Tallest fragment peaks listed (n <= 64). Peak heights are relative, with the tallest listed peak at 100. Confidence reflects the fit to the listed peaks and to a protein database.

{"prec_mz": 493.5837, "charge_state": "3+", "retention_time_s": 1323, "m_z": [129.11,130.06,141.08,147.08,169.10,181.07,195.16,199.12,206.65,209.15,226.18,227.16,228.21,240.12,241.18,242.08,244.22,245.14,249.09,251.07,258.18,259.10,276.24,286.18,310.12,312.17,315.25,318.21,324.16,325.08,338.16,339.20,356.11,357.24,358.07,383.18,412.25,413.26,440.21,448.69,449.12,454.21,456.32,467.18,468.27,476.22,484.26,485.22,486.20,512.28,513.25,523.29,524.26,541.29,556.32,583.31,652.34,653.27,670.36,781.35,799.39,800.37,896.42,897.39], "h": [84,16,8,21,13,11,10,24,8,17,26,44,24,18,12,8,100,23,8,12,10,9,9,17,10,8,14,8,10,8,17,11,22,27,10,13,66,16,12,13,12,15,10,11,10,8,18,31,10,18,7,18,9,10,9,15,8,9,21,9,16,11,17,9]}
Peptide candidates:
  VKEPEPEEEPAPK - very high
Modifications: none
Molecular formula: C65H103N15O24
Matched intensity: 50%
Backbone bonds with an ion: 10 of 12
Taxon: Chlamydomonas reinhardtii
Precursor neutral mass: 1477.729 Da
Order taken from the database: V1-E3
Interpreted peaks: [(147.08, "y1"), (244.22, "y2"), (315.25, "y3"), (412.25, "y4"), (206.65, "y4^2"), (541.29, "y5"), (670.36, "y6"), (799.39, "y7"), (896.42, "y8"), (448.69, "y8^2"), (357.24, "b3"), (454.21, "b4"), (583.31, "b5"), (129.11, "y1-H2O"), (226.18, "y2-H2O"), (227.16, "y2-NH3"), (523.29, "y5-H2O"), (413.26, "y4 M+1"), (800.37, "y7 M+1"), (897.39, "y8 M+1")]

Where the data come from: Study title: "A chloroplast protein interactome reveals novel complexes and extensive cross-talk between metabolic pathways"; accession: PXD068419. The sample was obtained from Chlamydomonas reinhardtii. The sample: material: cells; genotype: expressing Venus-3xFLAG-tagged chloroplast protein; treatment: anti-FLAG affinity purification; medium: TP medium, air bubbling, 150 umol photons m-2 s-1 light; extract: FLAG pull-down eluate, in-gel tryptic digest. Protein cleavage by trypsin. Data acquired on Orbitrap Fusion Lumos. Low-resolution MS/MS; allow 0.5 m/z on fragment masses.